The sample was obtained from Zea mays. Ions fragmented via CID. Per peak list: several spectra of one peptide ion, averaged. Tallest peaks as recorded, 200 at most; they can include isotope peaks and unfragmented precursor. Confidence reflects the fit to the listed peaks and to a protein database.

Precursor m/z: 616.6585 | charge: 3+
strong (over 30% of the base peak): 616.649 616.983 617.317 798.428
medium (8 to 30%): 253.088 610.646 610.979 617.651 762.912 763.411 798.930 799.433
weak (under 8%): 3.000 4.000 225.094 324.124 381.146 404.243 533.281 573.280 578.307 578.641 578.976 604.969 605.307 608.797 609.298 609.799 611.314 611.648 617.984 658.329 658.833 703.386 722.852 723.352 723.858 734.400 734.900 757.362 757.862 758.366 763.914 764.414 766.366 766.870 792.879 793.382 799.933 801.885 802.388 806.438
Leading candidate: DHAGPLRPSVDAVESAVK - 99%
Modifications: none | Formula: C79H130N24O27 | Calculated mass: 1846.9537 Da | Intensity explained: 96% | Cleavages seen: 10 of 17 | Residues whose order the peaks leave open: P5-D11, V17-K18
Peak identities:
y4: 404.243
y5: 533.281
y7: 703.386
y14++: 734.400
y15++: 762.912
y16++: 798.428
y17+++: 578.307
b2: 253.088
b3: 324.124
b4: 381.146
b11++: 573.280
b12++: 608.797
b13++: 658.329
b14++: 722.852
b15++: 766.366
b16++: 801.885
b15-H2O++: 757.362
b16-H2O++: 792.879
a2: 225.094
parent-H2O+++: 610.646
parent+++: 616.649
y17+++ M+1: 578.641
y17+++ M+2: 578.976
b12++ M+1: 609.298
b12++ M+2: 609.799
parent-H2O+++ M+1: 610.979
parent-H2O+++ M+2: 611.314
parent-H2O+++ M+3: 611.648
parent+++ M+1: 616.983
parent+++ M+2: 617.317
parent+++ M+3: 617.651
b13++ M+1: 658.833
b14++ M+1: 723.352
b14++ M+2: 723.858
y14++ M+1: 734.900
b15-H2O++ M+1: 757.862
b15-H2O++ M+2: 758.366
y15++ M+1: 763.411
y15++ M+2: 763.914
y15++ M+3: 764.414
b15++ M+1: 766.870
b16-H2O++ M+1: 793.382
y16++ M+1: 798.930
y16++ M+2: 799.433
y16++ M+3: 799.933
b16++ M+1: 802.388